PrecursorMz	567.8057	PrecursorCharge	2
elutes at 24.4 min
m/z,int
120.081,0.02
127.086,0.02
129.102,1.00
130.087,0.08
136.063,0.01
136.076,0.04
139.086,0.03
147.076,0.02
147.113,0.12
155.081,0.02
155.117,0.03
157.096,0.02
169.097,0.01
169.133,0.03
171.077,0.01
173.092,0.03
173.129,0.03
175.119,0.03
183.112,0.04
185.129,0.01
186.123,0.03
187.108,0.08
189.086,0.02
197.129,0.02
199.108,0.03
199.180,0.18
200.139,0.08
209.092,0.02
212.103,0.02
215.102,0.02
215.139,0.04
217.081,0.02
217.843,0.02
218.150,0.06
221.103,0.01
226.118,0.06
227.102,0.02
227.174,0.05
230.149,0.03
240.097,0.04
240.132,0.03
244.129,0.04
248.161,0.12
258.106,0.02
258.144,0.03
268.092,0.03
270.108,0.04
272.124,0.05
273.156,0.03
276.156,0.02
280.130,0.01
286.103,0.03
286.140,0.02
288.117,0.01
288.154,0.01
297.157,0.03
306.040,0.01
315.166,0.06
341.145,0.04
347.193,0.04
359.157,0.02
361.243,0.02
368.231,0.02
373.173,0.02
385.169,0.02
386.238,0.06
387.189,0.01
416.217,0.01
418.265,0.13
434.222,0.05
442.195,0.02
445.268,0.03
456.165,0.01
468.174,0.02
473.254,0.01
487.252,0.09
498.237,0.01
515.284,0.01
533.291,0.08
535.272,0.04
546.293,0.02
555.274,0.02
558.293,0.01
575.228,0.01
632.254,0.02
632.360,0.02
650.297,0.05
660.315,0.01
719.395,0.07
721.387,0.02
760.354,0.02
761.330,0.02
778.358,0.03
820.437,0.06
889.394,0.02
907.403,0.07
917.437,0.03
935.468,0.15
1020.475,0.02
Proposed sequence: AKDTSVDGLTK (prob. 0.99)
PTMs: none; Elemental formula: C47H83N13O19; Theoretical neutral mass: 1133.5928 Da; Mass error: +3.5 ppm; Intensity explained: 51%; Bond coverage: 9 of 10; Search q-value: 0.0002; Residues the ladder does not order: A1-K2
Peak annotations:
y1+: 147.113
y2+: 248.161
y3+: 361.243
y4+: 418.265
y5+: 533.291
y6+: 632.360
y7+: 719.395
y8+: 820.437
y9+: 935.468
b2+: 200.139
b3+: 315.166
b4+: 416.217
y1-H2O+: 129.102
y1-NH3+: 130.087
y2-H2O+: 230.149
y5-H2O+: 515.284
y5-H2O++: 258.144
b2-NH3+: 183.112
b3-H2O+: 297.157
internal VDG: 272.124
internal DGL: 286.140
internal TSV: 288.154
internal SVDG: 359.157
internal DGLT: 387.189
Probably co-isolated: LLEQDTSAEK [z=2] - b2+ 227.174, y2+ 276.156, y3+ 347.193, y4+ 434.222, y5+ 535.272, y6+ 650.297, y7+ 778.358, y8+ 907.403

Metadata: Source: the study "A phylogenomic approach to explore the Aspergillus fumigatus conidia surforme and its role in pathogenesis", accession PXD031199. Conditions of this sample: material: conidial surface peptides (trypsin shaving); medium: potato dextrose agar. Digestion protease: trypsin. Instrument | Q Exactive HF.